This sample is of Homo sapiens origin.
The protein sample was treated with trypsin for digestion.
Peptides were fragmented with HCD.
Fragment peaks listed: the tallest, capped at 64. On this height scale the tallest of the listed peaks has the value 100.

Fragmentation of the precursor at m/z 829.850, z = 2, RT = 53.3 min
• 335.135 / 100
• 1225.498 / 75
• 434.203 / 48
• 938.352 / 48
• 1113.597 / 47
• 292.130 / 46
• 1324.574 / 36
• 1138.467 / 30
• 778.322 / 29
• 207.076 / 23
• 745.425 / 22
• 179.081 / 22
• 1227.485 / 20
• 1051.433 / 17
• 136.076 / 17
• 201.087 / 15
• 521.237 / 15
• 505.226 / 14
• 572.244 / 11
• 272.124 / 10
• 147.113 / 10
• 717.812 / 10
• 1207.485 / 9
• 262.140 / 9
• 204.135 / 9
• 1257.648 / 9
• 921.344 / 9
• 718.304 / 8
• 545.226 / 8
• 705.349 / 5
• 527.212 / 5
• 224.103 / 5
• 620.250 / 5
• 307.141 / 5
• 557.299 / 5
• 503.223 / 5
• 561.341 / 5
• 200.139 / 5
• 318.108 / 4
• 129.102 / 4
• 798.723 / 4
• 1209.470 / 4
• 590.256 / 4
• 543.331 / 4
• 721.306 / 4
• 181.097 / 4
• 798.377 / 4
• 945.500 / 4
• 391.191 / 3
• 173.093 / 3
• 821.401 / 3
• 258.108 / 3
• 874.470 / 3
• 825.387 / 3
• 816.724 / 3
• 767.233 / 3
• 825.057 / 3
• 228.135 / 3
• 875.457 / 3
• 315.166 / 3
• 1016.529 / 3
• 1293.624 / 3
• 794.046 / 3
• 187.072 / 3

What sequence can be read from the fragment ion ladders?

Precursor record: m/z 829.850 | charge 2+ | neutral mass 1657.685 Da.

From a start of water plus a proton (19.018), the y ions read from the C-terminal end:
y1 147.113: +128.095 = K
y2 262.140: +115.027 = D
y4 505.226: +243.086 = a mass that would fit D + Q, or E + N, or G + W
y5 620.250: +115.024 = D
y6 721.306: +101.056 = T
y7 778.322: +57.016 = G
y8 938.352: +160.030 = C(+57.02)
y9 1051.433: +113.081 = L/I
y10 1138.467: +87.034 = S
y11 1225.498: +87.031 = S
y12 1324.574: +99.076 = V
Spacing between the final y ion and MH+: 334.12 = a stretch of undetermined residues

b series (read from the N-terminus; start 1.007, a proton):
b1 207.076: +206.069 = Y with the terminal +43.01
b2 335.135: +128.059 = Q
b3 434.203: +99.068 = V
b4 521.237: +87.034 = S

Partial sequence: (carb)-YQVSSLC(cam)GTD[243.086]DK. L = Leu or Ile.

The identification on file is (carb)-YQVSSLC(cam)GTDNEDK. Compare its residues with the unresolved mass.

243.086 = NE (calculated 243.086)
Whole peptide: calculated 1657.689 Da, measured 1657.685.

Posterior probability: 0.99
Assigned peaks: 129.102 is y1-18, 136.076 is immonium Y, 147.113 is y1, 179.081 is a1, 200.139 is int. QV-28, 207.076 is b1, 228.135 is int. QV, 262.140 is y2, 307.141 is a2, 315.166 is int. QVS, 318.108 is b2-17, 335.135 is b2, 434.203 is b3, 503.223 is b4-18, 505.226 is y4, 521.237 is b4, 590.256 is b5-18, 620.250 is y5, 717.812 is y13-18^2, 718.304 is y13-17^2, 721.306 is y6, 778.322 is y7, 938.352 is y8, 1051.433 is y9, 1138.467 is y10, 1207.485 is y11-18, 1225.498 is y11, 1324.574 is y12